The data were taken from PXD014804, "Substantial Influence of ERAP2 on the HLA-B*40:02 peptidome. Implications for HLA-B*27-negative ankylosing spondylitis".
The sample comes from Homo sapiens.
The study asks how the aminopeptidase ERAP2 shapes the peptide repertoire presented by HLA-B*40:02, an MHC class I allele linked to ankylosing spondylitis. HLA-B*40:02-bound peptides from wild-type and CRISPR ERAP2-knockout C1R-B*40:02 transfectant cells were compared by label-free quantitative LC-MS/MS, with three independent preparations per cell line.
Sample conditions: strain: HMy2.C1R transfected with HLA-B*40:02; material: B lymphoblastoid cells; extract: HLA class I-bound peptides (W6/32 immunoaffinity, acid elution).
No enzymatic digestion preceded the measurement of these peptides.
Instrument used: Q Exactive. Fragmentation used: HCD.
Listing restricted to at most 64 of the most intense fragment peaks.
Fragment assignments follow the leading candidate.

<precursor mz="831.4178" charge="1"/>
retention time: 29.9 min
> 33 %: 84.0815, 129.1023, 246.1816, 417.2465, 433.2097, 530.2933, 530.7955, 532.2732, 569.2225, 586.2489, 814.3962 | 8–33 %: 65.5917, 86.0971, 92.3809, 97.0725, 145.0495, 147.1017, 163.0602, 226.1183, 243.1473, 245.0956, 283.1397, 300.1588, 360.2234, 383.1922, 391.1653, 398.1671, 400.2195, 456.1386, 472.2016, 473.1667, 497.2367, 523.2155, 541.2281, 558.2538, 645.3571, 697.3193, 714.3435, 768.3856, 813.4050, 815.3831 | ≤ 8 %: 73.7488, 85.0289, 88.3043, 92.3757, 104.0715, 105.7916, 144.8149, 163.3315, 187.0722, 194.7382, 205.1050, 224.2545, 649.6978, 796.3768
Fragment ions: 417.25 -> y4; 814.40 -> precursor-NH3; 569.22 -> b6-NH3; 84.08 -> imm. K-NH3; 246.18 -> y2; 532.27 -> y5; 586.25 -> b6; 645.36 -> y6; 813.41 -> precursor-H2O; 360.22 -> y3; 86.10 -> imm. L/I; 300.16 -> b3; 697.32 -> b7-NH3; 714.34 -> b7; 472.20 -> b5; 558.25 -> a6; 400.22 -> y4-NH3; 187.07 -> b2
What it could be:
1. GEIDGNKV (99%)
Formula: C34H58N10O14; Theoretical neutral mass: 830.4134 Da; Precursor mass error: -3.5 ppm; Explained intensity: 43%; Bonds covered: 6 of 7; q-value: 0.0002; Neutral mass: 830.411 Da; Order not shown by the fragments: G1-E2